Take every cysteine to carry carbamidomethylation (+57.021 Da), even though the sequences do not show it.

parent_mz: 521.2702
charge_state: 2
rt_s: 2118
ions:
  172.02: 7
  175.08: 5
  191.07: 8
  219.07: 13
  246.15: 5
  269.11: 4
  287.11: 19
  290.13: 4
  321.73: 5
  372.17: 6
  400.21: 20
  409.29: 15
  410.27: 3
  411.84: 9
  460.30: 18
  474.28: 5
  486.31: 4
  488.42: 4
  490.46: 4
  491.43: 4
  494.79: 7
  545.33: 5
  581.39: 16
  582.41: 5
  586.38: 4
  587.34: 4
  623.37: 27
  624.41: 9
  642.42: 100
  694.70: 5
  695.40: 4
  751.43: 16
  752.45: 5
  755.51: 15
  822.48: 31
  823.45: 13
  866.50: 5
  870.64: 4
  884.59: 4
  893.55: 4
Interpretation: NGDLPADIAR
Confidence: near certain
Other contenders: nothing close
Formula: C43H72N14O16
Precursor mass error: +0.7 ppm
Cleavages seen: 7 of 9
Neutral mass: 1040.526 Da
Annotation: 175.08 = y1; 246.15 = y2; 474.28 = y4; 545.33 = y5; 642.42 = y6; 321.73 = y6++; 755.51 = y7; 172.02 = b2; 287.11 = b3; 400.21 = b4; 269.11 = b3-H2O; 372.17 = a4

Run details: Digest: trypsin. Low-resolution MS/MS; allow 0.5 m/z on fragment masses.